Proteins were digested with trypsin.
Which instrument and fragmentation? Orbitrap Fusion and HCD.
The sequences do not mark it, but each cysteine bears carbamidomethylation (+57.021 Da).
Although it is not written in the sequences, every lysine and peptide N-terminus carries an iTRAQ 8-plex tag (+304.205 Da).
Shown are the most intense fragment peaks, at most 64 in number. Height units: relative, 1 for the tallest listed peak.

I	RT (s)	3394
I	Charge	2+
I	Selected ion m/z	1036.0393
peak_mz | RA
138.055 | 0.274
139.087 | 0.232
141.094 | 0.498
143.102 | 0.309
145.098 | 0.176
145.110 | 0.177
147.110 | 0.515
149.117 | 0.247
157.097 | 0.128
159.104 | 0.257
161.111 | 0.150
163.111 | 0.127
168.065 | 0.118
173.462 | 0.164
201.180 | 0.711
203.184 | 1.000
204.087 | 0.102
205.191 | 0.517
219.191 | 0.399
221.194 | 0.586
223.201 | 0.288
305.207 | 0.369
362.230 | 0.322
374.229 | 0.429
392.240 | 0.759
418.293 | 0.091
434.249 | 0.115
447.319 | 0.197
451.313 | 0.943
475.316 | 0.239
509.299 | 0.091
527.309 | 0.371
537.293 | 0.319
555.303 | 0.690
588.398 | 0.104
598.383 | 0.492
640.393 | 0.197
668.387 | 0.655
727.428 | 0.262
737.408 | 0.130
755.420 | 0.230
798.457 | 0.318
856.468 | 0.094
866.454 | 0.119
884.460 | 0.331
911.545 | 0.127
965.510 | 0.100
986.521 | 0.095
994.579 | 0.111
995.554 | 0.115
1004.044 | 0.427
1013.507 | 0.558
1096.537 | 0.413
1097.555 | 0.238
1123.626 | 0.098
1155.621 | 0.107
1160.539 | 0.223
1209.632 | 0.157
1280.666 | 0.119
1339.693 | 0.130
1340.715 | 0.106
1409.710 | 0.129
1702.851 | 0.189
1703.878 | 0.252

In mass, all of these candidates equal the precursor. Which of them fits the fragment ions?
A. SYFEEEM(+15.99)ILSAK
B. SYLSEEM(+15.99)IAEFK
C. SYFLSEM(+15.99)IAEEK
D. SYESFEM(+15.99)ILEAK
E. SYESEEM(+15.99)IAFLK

Candidate B: SYLSEEM(+15.99)IAEFK. Matched b and y ions stand at 3 for A, 12 for B, 3 for C, 3 for D and 3 for E.

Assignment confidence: very high
Interpreted peaks:
| m/z | ion |
|---|---|
| 392.240 | b1 |
| 451.313 | y1 |
| 527.309 | a2 |
| 537.293 | b2-H2O |
| 555.303 | b2 |
| 598.383 | y2 |
| 640.393 | a3 |
| 668.387 | b3 |
| 727.428 | y3 |
| 737.408 | b4-H2O |
| 755.420 | b4 |
| 798.457 | y4 |
| 856.468 | a5 |
| 866.454 | b5-H2O |
| 884.460 | b5 |
| 911.545 | y5 |
| 994.579 | y6-CH4SO |
| 1004.044 | p-CH4SO^2 |
| 1013.507 | b6 |
| 1096.537 | b7-CH4SO |
| 1123.626 | y7-CH4SO |
| 1160.539 | b7 |
| 1280.666 | b9-CH4SO |
| 1339.693 | y9-CH4SO |
| 1409.710 | b10-CH4SO |